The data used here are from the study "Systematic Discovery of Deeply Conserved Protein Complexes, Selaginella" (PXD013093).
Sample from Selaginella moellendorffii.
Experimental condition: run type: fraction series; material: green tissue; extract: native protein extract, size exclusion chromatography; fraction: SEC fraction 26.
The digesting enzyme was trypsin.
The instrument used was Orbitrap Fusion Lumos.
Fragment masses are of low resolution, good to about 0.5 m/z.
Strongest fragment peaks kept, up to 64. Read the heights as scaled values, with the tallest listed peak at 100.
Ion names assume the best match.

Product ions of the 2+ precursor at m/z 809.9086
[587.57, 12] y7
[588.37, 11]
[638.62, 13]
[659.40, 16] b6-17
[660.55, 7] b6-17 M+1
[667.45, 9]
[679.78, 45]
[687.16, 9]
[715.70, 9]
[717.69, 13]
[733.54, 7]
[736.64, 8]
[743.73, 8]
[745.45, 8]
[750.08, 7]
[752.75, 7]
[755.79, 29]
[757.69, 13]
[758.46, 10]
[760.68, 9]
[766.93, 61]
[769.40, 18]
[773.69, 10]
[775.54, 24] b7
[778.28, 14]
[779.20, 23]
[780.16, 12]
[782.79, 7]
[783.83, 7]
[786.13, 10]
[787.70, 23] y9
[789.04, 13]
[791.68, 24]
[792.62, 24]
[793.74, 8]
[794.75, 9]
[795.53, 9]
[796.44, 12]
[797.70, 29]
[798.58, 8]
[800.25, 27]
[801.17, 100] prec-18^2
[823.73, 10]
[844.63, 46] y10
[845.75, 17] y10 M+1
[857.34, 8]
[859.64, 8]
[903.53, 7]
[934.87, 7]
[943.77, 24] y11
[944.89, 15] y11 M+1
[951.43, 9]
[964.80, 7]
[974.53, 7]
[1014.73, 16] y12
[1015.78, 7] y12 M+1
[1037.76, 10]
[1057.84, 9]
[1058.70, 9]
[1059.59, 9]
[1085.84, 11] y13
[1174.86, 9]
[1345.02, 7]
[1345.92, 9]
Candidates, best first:
1. QEM[Oxidation]EAAVGSLAGAIAGK: 0.99
Formula: C67H115N19O25S | Calculated mass: 1617.8032 Da | Precursor error: -0.4 ppm | Matched intensity: 33% | Backbone bonds with an ion: 6 of 16 | Protein match: Uncharacterized protein (SELMODRAFT_430350, D8T948) | Position in protein: 202-218 | Protein's organism: Selaginella moellendorffii | Measured neutral mass: 1617.803 Da | Stretches of unproven order: Q1-E4, S9-L10, A11-K17